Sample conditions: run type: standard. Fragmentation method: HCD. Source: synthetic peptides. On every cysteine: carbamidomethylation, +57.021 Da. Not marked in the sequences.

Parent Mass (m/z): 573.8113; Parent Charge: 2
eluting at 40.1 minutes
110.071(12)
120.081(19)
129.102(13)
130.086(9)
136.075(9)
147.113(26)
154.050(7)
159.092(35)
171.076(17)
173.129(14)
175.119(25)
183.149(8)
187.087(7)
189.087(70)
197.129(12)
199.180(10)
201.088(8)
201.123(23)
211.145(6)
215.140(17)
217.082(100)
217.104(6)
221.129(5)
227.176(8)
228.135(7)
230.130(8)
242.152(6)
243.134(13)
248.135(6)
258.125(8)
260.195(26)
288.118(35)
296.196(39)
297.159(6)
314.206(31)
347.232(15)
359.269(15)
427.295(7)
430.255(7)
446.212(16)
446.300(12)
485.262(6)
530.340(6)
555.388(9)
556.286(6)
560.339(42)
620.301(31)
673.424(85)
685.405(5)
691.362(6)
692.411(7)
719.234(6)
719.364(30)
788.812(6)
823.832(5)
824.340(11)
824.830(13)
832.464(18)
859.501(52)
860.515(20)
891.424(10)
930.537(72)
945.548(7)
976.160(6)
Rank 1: SEAWLNVTVK [99%]
Chemical formula: C52H83N13O16; Monoisotopic mass: 1145.6081 Da; Precursor error: -0.0 ppm; Explained intensity: 54%; Measured neutral mass: 1145.608 Da; Stretches of unproven order: S1-E2, T8-V9
Interpreted peaks: 147.113 y1; 347.232 y3; 446.300 y4; 560.339 y5; 673.424 y6; 859.501 y7; 430.255 y7^2; 930.537 y8; 217.082 b2; 288.118 b3; 129.102 y1-H2O; 130.086 y1-NH3; 189.087 a2; 173.129 internal VT-CO; 201.088 internal EA; 201.123 internal VT; 228.135 internal LN; 230.130 internal AW-CO; 258.125 internal AW; 159.092 W immonium